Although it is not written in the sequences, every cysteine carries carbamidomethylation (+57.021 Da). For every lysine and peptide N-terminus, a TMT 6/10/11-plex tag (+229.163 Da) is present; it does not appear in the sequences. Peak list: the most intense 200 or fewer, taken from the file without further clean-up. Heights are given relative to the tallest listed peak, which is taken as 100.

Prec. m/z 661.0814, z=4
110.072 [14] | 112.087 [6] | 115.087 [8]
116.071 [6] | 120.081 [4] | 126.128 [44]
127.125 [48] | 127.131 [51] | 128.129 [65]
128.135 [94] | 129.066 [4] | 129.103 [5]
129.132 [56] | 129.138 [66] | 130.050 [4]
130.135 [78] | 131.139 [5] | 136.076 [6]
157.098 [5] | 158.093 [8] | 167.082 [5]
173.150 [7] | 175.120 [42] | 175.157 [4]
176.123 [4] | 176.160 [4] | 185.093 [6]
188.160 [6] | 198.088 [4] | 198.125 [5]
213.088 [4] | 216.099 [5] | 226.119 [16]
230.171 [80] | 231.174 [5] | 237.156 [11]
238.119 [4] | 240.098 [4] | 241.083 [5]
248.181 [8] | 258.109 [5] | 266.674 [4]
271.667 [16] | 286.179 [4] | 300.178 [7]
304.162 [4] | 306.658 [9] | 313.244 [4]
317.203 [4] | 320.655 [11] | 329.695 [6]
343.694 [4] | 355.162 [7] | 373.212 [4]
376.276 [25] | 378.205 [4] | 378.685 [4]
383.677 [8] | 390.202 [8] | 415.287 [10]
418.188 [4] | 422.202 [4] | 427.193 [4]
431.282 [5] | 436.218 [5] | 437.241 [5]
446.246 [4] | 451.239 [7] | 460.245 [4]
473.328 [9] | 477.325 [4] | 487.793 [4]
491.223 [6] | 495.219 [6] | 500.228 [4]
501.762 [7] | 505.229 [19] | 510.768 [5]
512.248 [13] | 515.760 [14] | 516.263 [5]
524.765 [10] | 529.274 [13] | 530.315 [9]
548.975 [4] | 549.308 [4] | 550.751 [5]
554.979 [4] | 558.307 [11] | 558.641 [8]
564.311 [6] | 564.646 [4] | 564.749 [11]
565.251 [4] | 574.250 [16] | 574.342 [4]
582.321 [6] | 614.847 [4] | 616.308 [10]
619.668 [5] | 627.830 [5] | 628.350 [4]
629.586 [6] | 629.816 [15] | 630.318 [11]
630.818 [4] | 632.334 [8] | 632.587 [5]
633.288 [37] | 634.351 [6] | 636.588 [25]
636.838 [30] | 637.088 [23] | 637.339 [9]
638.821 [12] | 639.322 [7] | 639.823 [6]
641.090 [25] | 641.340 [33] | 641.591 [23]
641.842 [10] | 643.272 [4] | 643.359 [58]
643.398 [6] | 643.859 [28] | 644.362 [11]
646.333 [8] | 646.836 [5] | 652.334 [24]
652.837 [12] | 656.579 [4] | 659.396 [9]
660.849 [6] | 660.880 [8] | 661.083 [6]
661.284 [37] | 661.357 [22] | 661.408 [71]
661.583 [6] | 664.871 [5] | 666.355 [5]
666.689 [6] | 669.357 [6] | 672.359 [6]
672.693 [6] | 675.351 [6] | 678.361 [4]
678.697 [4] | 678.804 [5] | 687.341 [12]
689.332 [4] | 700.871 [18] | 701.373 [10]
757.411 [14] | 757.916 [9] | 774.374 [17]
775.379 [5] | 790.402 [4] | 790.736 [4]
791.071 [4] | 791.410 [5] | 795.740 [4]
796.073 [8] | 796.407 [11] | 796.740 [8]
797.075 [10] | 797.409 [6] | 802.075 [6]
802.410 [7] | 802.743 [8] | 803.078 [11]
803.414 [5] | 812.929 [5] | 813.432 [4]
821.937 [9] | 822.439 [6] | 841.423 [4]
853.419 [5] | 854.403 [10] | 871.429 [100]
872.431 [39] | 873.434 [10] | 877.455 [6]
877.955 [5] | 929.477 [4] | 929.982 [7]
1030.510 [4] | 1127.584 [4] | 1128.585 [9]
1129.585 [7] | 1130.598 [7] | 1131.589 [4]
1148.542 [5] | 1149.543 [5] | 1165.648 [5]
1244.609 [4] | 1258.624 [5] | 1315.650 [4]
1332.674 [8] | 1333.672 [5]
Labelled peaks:
* 175.12 = y1
* 304.16 = y2
* 529.27 = y4
* 616.31 = y5
* 687.34 = y6
* 774.37 = y7
* 871.43 = y8
* 436.22 = y8^2
* 614.85 = y9^2
* 643.36 = y10^2
* 700.87 = y11^2
* 757.41 = y12^2
* 821.94 = y13^2
* 929.48 = y15^2
* 317.20 = b1
* 237.16 = b2^2
* 320.66 = b3^2
* 500.23 = b7^2
* 564.75 = b8^2
* 678.80 = b10^2
* 158.09 = y1-17
* 512.25 = y4-17
* 378.69 = y7-18^2
* 853.42 = y8-18
* 854.40 = y8-17
* 634.35 = y10-18^2
* 812.93 = y13-18^2
* 271.67 = b3-98^2
* 300.18 = b4-98^2
* 343.69 = b5-98^2
* 383.68 = b5-18^2
* 427.19 = b6-18^2
* 451.24 = b7-98^2
* 491.22 = b7-18^2
* 1030.51 = b8-98
* 515.76 = b8-98^2
* 1258.62 = b10-98
* 629.82 = b10-98^2
* 1315.65 = b11-98
* 636.59 = p-98^4
* 656.58 = p-18^4
* 661.08 = p^4
* 157.10 = int(PS-28)
* 167.08 = int(PS-18)
* 185.09 = int(PS)
* 198.09 = int(SQ-18)
* 198.13 = int(PQ-28)
* 216.10 = int(SQ)
* 226.12 = int(PQ)
* 240.10 = int(QE-18)
* 258.11 = int(QE)
* 355.16 = int(PQE)
* 415.29 = int(GK)
* 530.32 = int(DGK)
* 643.40 = int(LDGK)
* 112.09 = imm. R-17
* 230.17 = whole tag
* 126.13 = reporter
* 127.13 = reporter
* 127.13 = reporter
* 128.13 = reporter
* 128.14 = reporter
* 129.13 = reporter
* 129.14 = reporter
* 130.14 = reporter
* 131.14 = reporter
* 176.12 = y1 iso1
* 231.17 = whole tag iso1
* 516.26 = b8-98^2 iso1
* 565.25 = b8^2 iso1
* 630.32 = b10-98^2 iso1
* 630.82 = b10-98^2 iso2
* 636.84 = p-98^4 iso1
* 637.09 = p-98^4 iso2
* 637.34 = p-98^4 iso3
* 643.86 = y10^2 iso1
* 644.36 = y10^2 iso2
* 701.37 = y11^2 iso1
* 757.92 = y12^2 iso1
* 775.38 = y7 iso1
* 813.43 = y13-18^2 iso1
* 822.44 = y13^2 iso1
* 872.43 = y8 iso1
* 873.43 = y8 iso2
* 929.98 = y15^2 iso1
Suggested sequence: SRS[+79.9663]GSSQELDGKPSASPQER
Match probability: 70%
Other contenders: S[+79.9663]RSGSSQELDGKPSASPQER, 25%
Taxon: Mus musculus

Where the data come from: Sampled organism(s): Mus musculus. Conditions of this sample: strain: C57BL/6J; material: pancreatic islets.